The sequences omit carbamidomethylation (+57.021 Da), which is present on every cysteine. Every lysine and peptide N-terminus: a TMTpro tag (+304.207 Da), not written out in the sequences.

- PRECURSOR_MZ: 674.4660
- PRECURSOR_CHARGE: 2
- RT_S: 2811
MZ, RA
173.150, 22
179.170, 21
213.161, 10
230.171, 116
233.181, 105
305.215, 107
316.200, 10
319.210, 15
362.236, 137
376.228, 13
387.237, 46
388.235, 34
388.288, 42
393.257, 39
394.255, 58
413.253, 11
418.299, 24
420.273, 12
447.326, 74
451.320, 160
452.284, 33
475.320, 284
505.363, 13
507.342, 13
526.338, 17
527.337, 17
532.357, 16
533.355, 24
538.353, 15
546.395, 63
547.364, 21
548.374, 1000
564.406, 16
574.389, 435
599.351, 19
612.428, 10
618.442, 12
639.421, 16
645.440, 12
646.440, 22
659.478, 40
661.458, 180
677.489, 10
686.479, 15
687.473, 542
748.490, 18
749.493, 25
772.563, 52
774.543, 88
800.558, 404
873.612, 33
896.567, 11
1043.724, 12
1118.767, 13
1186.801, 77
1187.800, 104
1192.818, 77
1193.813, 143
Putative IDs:
#1 GLVLLPK	0.98
Modifications: only the fixed ones | Elemental formula: C52[13C]14H116N10[15N]4O14 | Share of listed intensity explained: 73% | Bonds covered: 6 of 6 | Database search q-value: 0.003 | Protein match: Coronin-7 (CORO7, P57737) | Position in protein: 781-787
Labelled peaks: {"451.320": "y1", "548.374": "y2", "661.458": "y3", "774.543": "y4", "873.612": "y5", "362.236": "b1", "475.320": "b2", "574.389": "b3", "687.473": "b4", "800.558": "b5", "447.326": "a2", "546.395": "a3", "659.478": "a4", "772.563": "a5", "213.161": "internal-LV", "305.215": "intact tag"}

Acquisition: Sample organism: Homo sapiens. Experimental condition: material: cells; health: childhood B cell precursor acute lymphoblastic leukemia; extract: soluble protein after heat treatment; fraction: 56. The digesting enzyme was trypsin. Instrument = Q Exactive HF; fragmentation = HCD.